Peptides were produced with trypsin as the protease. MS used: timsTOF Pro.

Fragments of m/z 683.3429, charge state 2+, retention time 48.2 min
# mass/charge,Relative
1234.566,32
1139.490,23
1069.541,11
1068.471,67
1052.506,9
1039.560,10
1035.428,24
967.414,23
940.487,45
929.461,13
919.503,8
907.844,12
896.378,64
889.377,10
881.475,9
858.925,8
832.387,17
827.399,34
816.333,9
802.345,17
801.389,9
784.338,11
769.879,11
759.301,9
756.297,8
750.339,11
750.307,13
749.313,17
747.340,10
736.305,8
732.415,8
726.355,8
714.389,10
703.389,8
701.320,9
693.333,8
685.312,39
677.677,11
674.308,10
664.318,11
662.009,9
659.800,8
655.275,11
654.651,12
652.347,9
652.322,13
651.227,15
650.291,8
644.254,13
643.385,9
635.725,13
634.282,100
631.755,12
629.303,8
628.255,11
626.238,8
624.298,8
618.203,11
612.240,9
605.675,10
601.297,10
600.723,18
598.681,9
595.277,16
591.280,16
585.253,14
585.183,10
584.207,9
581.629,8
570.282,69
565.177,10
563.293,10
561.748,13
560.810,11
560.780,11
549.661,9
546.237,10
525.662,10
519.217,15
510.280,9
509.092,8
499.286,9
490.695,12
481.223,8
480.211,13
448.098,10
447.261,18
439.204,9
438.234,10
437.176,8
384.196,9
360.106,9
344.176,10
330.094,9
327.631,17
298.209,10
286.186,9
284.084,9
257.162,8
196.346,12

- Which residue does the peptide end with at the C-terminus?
  K, that is, lysine.

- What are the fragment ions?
  634.28 -> y6 | 749.31 -> y7 | 896.38 -> y8 | 967.41 -> y9 | 1068.47 -> y10 | 1139.49 -> y11 | 298.21 -> b3 | 519.22 -> y5-H2O | 570.28 -> y6-CH4SO | 685.31 -> y7-CH4SO | 561.75 -> y11-NH3 2+ | 1234.57 -> y12-H2O | 714.39 -> b7-H2O | 940.49 -> b9-H2O

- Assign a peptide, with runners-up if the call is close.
  ILATAFDPEM[Oxidation]GGK (0.99)

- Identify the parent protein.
  Heat shock 70 kDa protein 4-like (LOC113057848, A0A6P6LCZ8, Carassius auratus), residues 222 to 234; the same sequence is also encoded elsewhere (other genes: 51).

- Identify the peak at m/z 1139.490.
  Assignment for m/z 1139.490: y11, i.e. the last 11 residues (ATAFDPEMGGK), charge 1+.